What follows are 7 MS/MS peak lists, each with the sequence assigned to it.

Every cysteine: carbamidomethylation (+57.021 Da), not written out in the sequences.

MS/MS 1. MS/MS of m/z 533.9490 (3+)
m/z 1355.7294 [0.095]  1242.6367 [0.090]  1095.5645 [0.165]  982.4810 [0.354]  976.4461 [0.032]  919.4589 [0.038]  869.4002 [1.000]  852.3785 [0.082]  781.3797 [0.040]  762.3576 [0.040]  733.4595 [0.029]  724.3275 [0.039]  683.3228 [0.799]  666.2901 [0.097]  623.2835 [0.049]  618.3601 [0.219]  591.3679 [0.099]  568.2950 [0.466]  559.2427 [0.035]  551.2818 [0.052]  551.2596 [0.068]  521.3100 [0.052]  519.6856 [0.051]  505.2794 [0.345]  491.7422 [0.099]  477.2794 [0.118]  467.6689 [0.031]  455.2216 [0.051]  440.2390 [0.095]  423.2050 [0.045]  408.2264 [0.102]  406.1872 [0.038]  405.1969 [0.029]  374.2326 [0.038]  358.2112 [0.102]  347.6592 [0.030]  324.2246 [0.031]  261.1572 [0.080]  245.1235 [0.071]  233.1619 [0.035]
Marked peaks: 440.24 y3 +QHR, 568.30 y4 +Q, 683.32 y5 +D, 869.40 y6 +W, 982.48 y7 +L, 491.74 y7++, 1095.56 y8 +L, 1242.64 y9 +F, 1355.73 y10 +L, 358.21 b3 +PFL, 505.28 b4 +F, 618.36 b5 +L, 423.21 y3-NH3, 551.26 y4-NH3, 666.29 y5-NH3, 852.38 y6-NH3, 261.16 int(FL), 408.23 int(FLF), 521.31 int(FLFL)
Proposed sequence: PFLFLLWDQQHR
Reliability: fairly high, 90%
Could also be: none close
Modifications: none | Formula: C78H110N20O17 | Calculated monoisotopic mass: 1598.8358 Da | Order not fixed by the main ion series: P1-F2, Q10-R12

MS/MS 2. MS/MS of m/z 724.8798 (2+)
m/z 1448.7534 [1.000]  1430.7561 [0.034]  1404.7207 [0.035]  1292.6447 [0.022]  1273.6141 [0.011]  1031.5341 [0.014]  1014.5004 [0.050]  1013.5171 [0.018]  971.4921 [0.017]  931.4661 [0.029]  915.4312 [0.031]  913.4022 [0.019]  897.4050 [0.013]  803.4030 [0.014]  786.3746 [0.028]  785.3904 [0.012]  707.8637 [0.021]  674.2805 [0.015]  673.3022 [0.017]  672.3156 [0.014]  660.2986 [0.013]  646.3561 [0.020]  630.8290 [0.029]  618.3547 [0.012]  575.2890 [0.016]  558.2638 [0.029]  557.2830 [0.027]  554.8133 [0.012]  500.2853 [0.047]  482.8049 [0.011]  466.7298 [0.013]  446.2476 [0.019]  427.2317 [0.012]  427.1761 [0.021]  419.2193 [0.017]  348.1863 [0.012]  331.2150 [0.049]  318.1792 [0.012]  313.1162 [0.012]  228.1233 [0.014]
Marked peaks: 331.22 y2 +RR, 446.25 y3 +D, 575.29 y4 +E, 803.40 y6 +ID, 931.47 y7 +Q, 318.18 b3 +GIF, 646.36 b6 +TVQ, 557.28 y4-H2O, 558.26 y4-NH3, 672.32 y5-H2O, 673.30 y5-NH3, 785.39 y6-H2O, 786.37 y6-NH3, 1013.52 y8-NH3, 630.83 y10-H2O++, 500.29 b5-H2O, 1448.75 precursor
Proposed sequence: GIFTVQIDEDRR
Reliability: high, 99%
Could also be: none close
Modifications: none | Formula: C62H101N19O21 | Calculated monoisotopic mass: 1447.7419 Da | Protein's organism: Mus musculus | Order not fixed by the main ion series: G1-F3, T4-V5, I7-D8

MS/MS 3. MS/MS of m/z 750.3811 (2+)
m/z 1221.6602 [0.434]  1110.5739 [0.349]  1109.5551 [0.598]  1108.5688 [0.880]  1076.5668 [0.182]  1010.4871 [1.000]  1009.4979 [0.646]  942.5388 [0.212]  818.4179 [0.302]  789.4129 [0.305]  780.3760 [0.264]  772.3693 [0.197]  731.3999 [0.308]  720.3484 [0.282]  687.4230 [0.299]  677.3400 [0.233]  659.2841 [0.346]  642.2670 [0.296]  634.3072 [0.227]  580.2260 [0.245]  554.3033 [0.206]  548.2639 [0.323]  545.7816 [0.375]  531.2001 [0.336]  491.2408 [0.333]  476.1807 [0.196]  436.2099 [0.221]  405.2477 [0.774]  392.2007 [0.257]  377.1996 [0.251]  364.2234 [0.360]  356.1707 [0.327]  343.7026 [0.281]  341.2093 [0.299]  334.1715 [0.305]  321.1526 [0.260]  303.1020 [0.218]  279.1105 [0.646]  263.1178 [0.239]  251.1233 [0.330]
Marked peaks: 377.20 y3 +TEK, 491.24 y4 +N, 548.26 y5 +G, 789.41 y7 +IQ, 1108.57 y10 +VGY, 1221.66 y11 +L, 392.20 b3 +MFL, 1009.50 b9, 772.37 y7-NH3, 545.78 y10-H2O++, 251.12 a2
Proposed sequence: MFLVGYIQGNTEK
Reliability: high, 99%
Could also be: none close
Modifications: none | Formula: C68H106N16O20S | Calculated monoisotopic mass: 1498.7490 Da | Protein's organism: Mus musculus | Order not fixed by the main ion series: M1-F2, V4-Y6, I7-Q8, T11-K13

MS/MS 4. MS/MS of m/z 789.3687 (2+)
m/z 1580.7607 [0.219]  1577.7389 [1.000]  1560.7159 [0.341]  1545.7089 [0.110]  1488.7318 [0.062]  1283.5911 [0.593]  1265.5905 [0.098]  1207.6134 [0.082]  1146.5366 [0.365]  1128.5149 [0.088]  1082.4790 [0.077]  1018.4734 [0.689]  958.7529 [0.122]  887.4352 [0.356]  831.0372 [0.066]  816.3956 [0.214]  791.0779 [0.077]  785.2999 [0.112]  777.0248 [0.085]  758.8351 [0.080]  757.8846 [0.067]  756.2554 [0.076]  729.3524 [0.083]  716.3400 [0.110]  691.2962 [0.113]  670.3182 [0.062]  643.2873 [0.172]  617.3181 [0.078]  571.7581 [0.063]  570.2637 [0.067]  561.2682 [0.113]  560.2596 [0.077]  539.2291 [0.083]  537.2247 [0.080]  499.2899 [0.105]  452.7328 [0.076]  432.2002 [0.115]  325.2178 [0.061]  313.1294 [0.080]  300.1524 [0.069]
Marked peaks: 816.40 y8, 887.44 y9 +A, 1018.47 y10 +M, 1146.54 y11 +Q, 1283.59 y12 +H, 432.20 b3 +FFH, 560.26 b4 +Q, 691.30 b5 +M, 1128.51 y11-H2O, 1265.59 y12-H2O, 537.22 b9-NH3++
Proposed sequence: FFHQMAAEQGQAGR
Reliability: fairly high, 90%
Could also be: none close
Modifications: none | Formula: C68H100N22O20S | Calculated monoisotopic mass: 1576.7205 Da | Protein's organism: Mus musculus | Order not fixed by the main ion series: A7-R14

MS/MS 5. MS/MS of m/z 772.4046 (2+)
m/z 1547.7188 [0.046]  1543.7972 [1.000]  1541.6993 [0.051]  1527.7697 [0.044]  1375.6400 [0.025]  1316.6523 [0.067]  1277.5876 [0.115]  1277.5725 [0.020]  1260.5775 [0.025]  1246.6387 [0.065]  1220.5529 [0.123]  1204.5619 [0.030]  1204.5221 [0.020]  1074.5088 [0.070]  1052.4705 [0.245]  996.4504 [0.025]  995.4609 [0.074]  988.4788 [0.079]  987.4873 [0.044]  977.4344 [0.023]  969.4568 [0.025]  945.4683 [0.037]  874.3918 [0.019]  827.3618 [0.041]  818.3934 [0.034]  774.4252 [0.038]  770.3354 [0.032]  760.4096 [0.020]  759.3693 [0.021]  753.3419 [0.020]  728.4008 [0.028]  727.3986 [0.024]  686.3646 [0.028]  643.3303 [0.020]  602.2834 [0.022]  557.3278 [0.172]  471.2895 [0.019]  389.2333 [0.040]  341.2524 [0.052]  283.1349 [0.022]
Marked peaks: 389.23 y3 +LEK, 557.33 y5 +PA, 686.36 y6 +E, 945.47 y8 +QM, 1074.51 y9 +E, 602.28 y10++ +E, 1316.65 y11 +I, 341.25 b3 +KVI, 727.40 b6 +EEQ, 987.49 b8 +ME, 969.46 b8-H2O, 1543.80 precursor
Proposed sequence: KVIEEQMEPALEK
Reliability: high, 99%
Could also be: none close
Modifications: none | Formula: C67H114N16O23S | Calculated monoisotopic mass: 1542.7963 Da | Protein's organism: Mus musculus | Order not fixed by the main ion series: K1-V2, P9-A10, L11-K13

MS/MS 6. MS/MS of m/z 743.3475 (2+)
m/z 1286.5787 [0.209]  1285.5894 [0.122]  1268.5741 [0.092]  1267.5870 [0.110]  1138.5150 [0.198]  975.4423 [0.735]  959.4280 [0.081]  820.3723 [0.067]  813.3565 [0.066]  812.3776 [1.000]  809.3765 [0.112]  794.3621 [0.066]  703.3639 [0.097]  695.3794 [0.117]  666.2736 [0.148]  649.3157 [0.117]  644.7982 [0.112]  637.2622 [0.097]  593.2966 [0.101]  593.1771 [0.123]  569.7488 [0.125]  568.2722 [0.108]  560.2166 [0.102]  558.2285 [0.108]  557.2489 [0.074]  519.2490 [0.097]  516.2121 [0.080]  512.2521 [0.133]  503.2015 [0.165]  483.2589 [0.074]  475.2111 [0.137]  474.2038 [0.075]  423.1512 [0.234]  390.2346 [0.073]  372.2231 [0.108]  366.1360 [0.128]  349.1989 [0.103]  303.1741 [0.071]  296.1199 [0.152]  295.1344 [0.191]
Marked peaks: 390.23 y3 +KDK, 649.32 y6 +GSD, 812.38 y7 +Y, 975.44 y8 +Y, 1138.52 y9 +Y, 372.22 y3-H2O, 794.36 y7-H2O, 423.15 int(YGSD), 474.20 int(FYY), 637.26 int(FYYY)
Proposed sequence: TVFYYYGSDKDK
Reliability: high, 99%
Could also be: none close
Modifications: none | Formula: C70H96N14O22 | Calculated monoisotopic mass: 1484.6824 Da | Protein's organism: Mus musculus | Order not fixed by the main ion series: T1-F3, G7-D9, K10-K12

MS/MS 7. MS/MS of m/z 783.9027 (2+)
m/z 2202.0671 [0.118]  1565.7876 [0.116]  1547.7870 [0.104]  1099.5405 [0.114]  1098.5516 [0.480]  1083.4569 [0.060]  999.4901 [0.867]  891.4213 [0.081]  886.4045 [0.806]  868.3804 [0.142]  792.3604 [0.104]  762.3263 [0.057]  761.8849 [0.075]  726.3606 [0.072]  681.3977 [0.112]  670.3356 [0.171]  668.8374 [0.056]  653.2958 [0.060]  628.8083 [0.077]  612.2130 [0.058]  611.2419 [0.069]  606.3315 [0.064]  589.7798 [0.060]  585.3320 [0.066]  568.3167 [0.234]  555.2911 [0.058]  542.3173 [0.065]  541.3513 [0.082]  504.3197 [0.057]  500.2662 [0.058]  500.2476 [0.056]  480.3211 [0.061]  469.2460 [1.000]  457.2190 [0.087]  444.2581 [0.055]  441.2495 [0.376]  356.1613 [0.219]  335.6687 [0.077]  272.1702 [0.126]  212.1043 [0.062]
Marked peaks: 670.34 y6, 886.40 y8 +TD, 999.49 y9 +I, 500.25 y9++, 1098.55 y10 +V, 606.33 y11++ +I, 356.16 b3 +[Gln->pyro-Glu]-QLM, 469.25 b4 +I, 568.32 b5 +V, 681.40 b6 +I, 653.30 y6-NH3, 868.38 y8-H2O
Proposed sequence: [Gln->pyro-Glu]-QLMIVITDGVSHDR
Reliability: fairly high, 90%
Could also be: none close
Modifications: cyclisation to pyroglutamate on the N-terminus | Formula: C67H111N19O22S | Calculated monoisotopic mass: 1565.7872 Da | Protein's organism: Mus musculus | Order not fixed by the main ion series: Q1-M3, T7-D8, G9-R14

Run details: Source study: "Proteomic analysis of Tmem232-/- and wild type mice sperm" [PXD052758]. Taxonomy: Mus musculus. Digestion of the proteins employed trypsin. Spectra from timsTOF Pro. Fragment peaks have been charge-reduced to 1+ wherever their charge could be determined.